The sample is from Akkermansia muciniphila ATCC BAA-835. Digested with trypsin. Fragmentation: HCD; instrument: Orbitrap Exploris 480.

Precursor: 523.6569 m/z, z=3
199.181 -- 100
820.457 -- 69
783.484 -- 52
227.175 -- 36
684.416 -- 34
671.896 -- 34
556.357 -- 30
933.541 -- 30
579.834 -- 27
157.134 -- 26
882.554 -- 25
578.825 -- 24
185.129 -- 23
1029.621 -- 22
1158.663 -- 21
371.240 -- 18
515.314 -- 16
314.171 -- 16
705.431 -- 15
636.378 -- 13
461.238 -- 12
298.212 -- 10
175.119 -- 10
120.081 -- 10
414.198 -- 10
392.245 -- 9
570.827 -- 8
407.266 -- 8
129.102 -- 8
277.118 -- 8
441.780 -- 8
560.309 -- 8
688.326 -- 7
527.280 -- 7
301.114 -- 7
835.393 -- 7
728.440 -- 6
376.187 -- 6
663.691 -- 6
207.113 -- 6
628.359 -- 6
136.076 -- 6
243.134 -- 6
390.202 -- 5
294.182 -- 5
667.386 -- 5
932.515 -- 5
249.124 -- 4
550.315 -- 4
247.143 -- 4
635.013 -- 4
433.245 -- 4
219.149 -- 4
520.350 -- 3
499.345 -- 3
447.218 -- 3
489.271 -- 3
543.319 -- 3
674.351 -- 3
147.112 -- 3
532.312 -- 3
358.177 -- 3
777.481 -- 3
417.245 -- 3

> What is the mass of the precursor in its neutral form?
Computed: 1567.949 Da. Method: (m/z − 1.00728) × 3.

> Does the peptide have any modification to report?
No, there is none to report.

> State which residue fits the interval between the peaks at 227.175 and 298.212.
The distance between the peaks is 71.037, which fits the residue mass of alanine (A), 71.037.

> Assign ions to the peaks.
175.119 y1
371.240 y3
556.357 y5
684.416 y6
783.484 y7
392.245 y7^2
882.554 y8
441.780 y8^2
1029.621 y9
515.314 y9^2
1158.663 y10
579.834 y10^2
636.378 y11^2
671.896 y12^2
728.440 y13^2
227.175 b2
298.212 b3
667.386 y6-NH3
570.827 y10-H2O^2
199.181 a2
157.134 int. IA-CO
185.129 int. IA
219.149 int. FV-CO
243.134 int. IE
247.143 int. FV
249.124 int. EF-CO
277.118 int. EF
314.171 int. AIE
358.177 int. EFV-H2O
376.187 int. EFV
390.202 int. IEF
461.238 int. AIEF
489.271 int. IEFV
120.081 immonium F

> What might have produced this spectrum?
1. IIAIEFVVQGKPVR 0.99
Probable co-eluting peptide: ILDGQILFK, 2+, precursor 523.82. Ions: y1 147.112, y2 294.182, y3 407.266, y4 520.350, b5 527.280, y6 705.431, y7 820.457, y8 933.541